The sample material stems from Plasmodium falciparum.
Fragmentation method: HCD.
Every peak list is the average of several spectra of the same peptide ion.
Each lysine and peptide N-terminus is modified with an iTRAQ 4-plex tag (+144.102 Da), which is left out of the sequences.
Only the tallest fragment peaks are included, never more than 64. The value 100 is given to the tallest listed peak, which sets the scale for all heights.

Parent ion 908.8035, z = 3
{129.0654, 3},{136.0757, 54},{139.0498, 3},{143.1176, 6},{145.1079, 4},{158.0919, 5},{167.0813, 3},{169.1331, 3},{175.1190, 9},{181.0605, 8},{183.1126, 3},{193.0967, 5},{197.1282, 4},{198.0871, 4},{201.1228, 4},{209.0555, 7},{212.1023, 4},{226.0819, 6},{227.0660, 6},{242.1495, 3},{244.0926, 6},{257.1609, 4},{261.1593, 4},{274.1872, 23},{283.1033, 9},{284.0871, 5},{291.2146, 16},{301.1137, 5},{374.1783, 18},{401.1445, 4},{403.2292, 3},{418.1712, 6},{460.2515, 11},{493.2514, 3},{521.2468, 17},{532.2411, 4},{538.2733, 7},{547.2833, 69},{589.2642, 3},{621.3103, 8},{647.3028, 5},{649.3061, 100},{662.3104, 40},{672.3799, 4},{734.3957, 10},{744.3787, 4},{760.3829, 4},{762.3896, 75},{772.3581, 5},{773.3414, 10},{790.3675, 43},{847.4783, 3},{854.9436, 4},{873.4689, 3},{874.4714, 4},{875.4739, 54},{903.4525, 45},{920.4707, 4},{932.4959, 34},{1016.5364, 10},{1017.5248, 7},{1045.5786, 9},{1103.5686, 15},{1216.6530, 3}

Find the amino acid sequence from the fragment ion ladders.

The precursor has m/z 908.8035 and charge 3+, which gives a neutral mass of 2723.389 Da.

Stepping through the y ions from the C-terminus, beginning from water plus a proton (19.018):
y1 175.1190: +156.1012 = R
y2 274.1872: +99.0682 = V
y3 403.2292: +129.0420 = E
y4 460.2515: +57.0223 = G
y5 547.2833: +87.0318 = S
y6 662.3104: +115.0271 = D
y7 790.3675: +128.0571 = Q
y8 903.4525: +113.0850 = L/I
y9 1016.5364: +113.0839 = L/I
y10 1103.5686: +87.0322 = S
y11 1216.6530: +113.0844 = L/I
From the last y ion to the whole peptide (MH+): 1507.74 = residues not identified by this step

b series | from N-terminus | start H+ (1.007):
b2 374.1783: +373.1710 = a gap that may be D + N, after taking off the terminal +144.10 (this step gives no order)
b3 521.2468: +147.0685 = F
b4 649.3061: +128.0593 = Q
b5 762.3896: +113.0835 = L/I
b6 875.4739: +113.0843 = L/I
b7 932.4959: +57.0220 = G
b8 1045.5786: +113.0827 = L/I

Given the precursor mass, the b ion at 1045.5786 and the y ion at 1216.6530 break bonds that are 463.17 apart: residues not identified by this step

That gives [373.1710 Da]FQLLGL[463.17 Da]LSLLQDSGEVR; these steps do not settle the rest. Mass does not tell L from I, so L stands for either.

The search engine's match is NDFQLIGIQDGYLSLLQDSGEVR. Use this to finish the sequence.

[+144.1021]-ND accounts for the 373.1710 gap (calc. 373.172).
QDGY accounts for the 463.17 gap (calc. 463.170).
The whole peptide comes to 2723.389 Da, against 2723.389 measured.

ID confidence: secure, 99%
Fragment matches:
imm. Y: 136.0757
tag ion: 145.1079
y1-NH3: 158.0919
y1: 175.1190
int. LS-H2O: 183.1126
int. LS: 201.1228
int. QL: 242.1495
int. QD: 244.0926
y2-NH3: 257.1609
y2: 274.1872
int. QDG: 301.1137
b2: 374.1783
y3: 403.2292
y4: 460.2515
a3: 493.2514
b3: 521.2468
y5: 547.2833
a4: 621.3103
b4: 649.3061
y6: 662.3104
a5: 734.3957
b5-H2O: 744.3787
b5: 762.3896
y7-H2O: 772.3581
y7-NH3: 773.3414
y7: 790.3675
a6: 847.4783
b6: 875.4739
y8: 903.4525
b7: 932.4959
y9: 1016.5364
y9 isotope: 1017.5248
b8: 1045.5786
y10: 1103.5686
y11: 1216.6530